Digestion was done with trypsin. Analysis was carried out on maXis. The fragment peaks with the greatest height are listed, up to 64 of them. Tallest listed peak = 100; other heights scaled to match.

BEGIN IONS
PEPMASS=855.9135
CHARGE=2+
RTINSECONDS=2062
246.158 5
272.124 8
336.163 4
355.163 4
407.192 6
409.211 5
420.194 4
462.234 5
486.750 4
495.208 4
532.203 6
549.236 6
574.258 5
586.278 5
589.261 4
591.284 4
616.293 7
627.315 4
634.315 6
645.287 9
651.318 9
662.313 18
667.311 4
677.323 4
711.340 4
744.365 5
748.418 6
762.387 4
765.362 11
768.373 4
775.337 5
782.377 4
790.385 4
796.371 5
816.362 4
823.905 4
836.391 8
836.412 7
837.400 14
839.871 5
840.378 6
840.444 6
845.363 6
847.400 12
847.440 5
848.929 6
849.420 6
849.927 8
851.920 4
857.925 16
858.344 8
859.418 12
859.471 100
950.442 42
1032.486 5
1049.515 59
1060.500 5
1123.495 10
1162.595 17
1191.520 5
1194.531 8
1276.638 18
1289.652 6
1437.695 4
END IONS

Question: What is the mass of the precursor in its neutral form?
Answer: Multiplying (m/z − 1.00728) by 2 gives a neutral mass of 1709.812 Da.

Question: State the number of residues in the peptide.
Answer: A total of 15 residues.

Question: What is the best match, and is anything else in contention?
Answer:
  AEAYNIVNANNQYAR | 99%

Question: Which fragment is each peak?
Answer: 246.158 [y2], 272.124 [b3], 462.234 [int(AYNI)], 532.203 [b5-NH3], 549.236 [b5], 634.315 [a6], 645.287 [b6-NH3], 651.318 [y5], 662.313 [b6], 765.362 [y6], 836.391 [y7], 847.400 [prec-NH3²⁺], 950.442 [y8], 1032.486 [y9-NH3], 1049.515 [y9], 1060.500 [b10], 1162.595 [y10], 1276.638 [y11]